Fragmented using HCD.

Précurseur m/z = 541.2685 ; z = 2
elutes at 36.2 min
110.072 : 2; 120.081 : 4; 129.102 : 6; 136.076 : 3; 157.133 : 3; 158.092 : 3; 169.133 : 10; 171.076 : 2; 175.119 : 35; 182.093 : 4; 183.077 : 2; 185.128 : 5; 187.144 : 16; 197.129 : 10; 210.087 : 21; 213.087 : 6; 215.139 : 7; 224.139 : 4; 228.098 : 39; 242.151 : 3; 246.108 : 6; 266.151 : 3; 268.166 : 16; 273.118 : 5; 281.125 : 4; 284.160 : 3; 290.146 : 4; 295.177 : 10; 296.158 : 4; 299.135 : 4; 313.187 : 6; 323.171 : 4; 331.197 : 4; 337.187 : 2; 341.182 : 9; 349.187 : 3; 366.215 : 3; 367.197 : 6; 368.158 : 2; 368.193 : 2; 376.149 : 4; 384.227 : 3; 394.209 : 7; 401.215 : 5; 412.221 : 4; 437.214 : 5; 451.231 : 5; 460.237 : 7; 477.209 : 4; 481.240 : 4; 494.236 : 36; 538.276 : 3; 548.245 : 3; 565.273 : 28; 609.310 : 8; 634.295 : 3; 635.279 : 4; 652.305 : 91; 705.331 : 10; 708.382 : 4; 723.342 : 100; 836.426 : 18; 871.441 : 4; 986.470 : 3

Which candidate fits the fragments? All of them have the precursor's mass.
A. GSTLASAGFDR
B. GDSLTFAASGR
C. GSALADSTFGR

Candidate A, GSTLASAGFDR. Matched ions (b and y): 9 for A, 1 for B and 1 for C.

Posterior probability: 99%
Identified fragments: 120.081 (imm. F) | 157.133 (int LA-28) | 158.092 (y1-17) | 175.119 (y1) | 185.128 (int LA) | 187.144 (int TL-28) | 197.129 (int TL-18) | 215.139 (int TL) | 228.098 (b3-18) | 246.108 (b3) | 273.118 (y2-17) | 290.146 (y2) | 341.182 (b4-18) | 412.221 (b5-18) | 437.214 (y3) | 460.237 (y9-18^2+) | 477.209 (y4-17) | 494.236 (y4) | 548.245 (y5-17) | 565.273 (y5) | 634.295 (y6-18) | 635.279 (y6-17) | 652.305 (y6) | 705.331 (y7-18) | 723.342 (y7) | 836.426 (y8)
Likely interfering peptide: PDYVAHPER, charge 2, m/z 542.27; its peaks: 213.087 (b2) | 376.149 (b3) | 401.215 (y3) | 538.276 (y4) | 609.310 (y5) | 708.382 (y6) | 871.441 (y7) | 986.470 (y8)